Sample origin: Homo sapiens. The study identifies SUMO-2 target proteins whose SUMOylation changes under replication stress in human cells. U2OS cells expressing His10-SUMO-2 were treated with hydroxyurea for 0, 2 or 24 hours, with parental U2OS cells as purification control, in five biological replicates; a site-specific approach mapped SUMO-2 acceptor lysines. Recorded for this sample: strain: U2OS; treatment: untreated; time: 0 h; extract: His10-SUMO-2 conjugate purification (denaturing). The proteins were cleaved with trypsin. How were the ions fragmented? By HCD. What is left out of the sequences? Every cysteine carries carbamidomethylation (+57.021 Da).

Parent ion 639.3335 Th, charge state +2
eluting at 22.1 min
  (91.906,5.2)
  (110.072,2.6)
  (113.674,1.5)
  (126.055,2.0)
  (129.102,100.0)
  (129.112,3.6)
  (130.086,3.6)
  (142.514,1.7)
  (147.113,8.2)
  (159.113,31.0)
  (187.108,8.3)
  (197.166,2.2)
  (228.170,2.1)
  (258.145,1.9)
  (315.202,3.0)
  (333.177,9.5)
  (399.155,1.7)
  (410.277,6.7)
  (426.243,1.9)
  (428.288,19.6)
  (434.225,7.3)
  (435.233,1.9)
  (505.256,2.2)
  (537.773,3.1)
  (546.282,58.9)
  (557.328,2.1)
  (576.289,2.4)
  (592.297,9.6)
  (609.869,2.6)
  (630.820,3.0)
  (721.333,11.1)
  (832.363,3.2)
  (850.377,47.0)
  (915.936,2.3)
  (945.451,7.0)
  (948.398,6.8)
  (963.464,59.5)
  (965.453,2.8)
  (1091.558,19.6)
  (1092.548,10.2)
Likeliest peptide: SVKLEESATGEK
Estimated confidence: 99%
Precursor error: +1.1 ppm; Explained intensity: 89%; Backbone bonds with an ion: 9 of 11
Labelled peaks:
mz,ion
129.102,y1-H2O
130.086,y1-NH3
147.113,y1
159.113,a2
187.108,b2
228.170,int VK
258.145,y2-H2O
315.202,b3
333.177,y3
410.277,b4-H2O
428.288,b4
434.225,y4
505.256,y5
537.773,y10-NH3(2+)
546.282,y10(2+)
557.328,b5
592.297,y6
630.820,precursor-NH3(2+)
721.333,y7
832.363,y8-H2O
850.377,y8
945.451,y9-H2O
963.464,y9
1091.558,y10